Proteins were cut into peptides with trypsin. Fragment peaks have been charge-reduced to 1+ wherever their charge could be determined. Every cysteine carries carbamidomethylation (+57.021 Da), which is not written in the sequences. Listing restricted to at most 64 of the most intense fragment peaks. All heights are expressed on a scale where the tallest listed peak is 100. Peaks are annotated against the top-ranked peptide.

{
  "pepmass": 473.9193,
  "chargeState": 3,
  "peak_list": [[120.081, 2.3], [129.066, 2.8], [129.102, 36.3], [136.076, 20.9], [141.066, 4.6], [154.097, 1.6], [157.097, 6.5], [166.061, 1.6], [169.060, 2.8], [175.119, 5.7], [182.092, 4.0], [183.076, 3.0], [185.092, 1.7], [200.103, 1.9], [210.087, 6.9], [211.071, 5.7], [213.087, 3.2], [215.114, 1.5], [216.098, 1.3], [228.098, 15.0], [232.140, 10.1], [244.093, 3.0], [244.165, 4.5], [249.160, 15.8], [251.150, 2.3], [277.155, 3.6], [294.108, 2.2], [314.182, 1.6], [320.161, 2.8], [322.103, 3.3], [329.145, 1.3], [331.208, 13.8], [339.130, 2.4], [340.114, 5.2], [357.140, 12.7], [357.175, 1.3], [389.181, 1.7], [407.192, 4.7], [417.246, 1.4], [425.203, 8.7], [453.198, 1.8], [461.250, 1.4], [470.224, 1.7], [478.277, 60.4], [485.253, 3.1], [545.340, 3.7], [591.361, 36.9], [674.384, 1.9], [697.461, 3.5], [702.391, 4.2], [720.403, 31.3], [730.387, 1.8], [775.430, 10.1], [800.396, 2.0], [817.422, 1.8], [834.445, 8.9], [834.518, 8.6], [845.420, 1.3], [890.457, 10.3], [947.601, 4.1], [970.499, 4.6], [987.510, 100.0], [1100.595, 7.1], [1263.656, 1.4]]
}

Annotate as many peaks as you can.
a2 (129.10), immonium Y (136.08), b2 (157.10), y1 (175.12), b3 (320.16), y3 (417.25), y8-H2O++ (485.25), y4 (545.34), y5 (674.38), y6 (775.43), y7 (890.46), y8 (987.51), y9 (1100.60), y10 (1263.66)

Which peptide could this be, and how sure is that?
GVYIPDTEKLER
Confidence: 99%

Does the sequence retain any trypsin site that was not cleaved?
The number of missed sites is 1: after K9.

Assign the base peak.
m/z 987.510 is labelled y8, which refers to the last 8 residues (PDTEKLER), charge 1+.

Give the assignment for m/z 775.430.
At m/z 775.430 the ion is y6, which denotes the last 6 residues (TEKLER), charge 1+.